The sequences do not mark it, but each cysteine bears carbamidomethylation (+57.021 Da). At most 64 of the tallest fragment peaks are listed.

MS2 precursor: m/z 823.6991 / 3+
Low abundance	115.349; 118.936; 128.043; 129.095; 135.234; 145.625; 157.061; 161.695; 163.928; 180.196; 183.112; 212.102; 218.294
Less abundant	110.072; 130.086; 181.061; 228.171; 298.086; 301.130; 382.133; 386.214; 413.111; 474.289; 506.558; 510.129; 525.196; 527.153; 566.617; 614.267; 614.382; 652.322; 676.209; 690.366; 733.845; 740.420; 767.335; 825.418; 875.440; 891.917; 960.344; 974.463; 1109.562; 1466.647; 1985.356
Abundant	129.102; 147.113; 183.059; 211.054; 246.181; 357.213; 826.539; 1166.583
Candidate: (carb)-ASDNPCSEVYHGPHANSEVEVK 0.90
Error: +3.7 ppm | Bond coverage: 9 of 21 | Taxon: Homo sapiens | Observed mass: 2468.075 Da
Marked peaks: 147.113 y_1+, 246.181 y_2+, 474.289 y_4+, 690.366 y_6+, 875.440 y_8+, 1109.562 y_10+, 1166.583 y_11+, 652.322 y_12++, 733.845 y_13++, 129.102 y_1-H2O+, 130.086 y_1-NH3+, 228.171 y_2-H2O+, 357.213 y_3-H2O+, 110.072 immonium H

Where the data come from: Species sampled: Homo sapiens. Spectra were acquired by HCD fragmentation.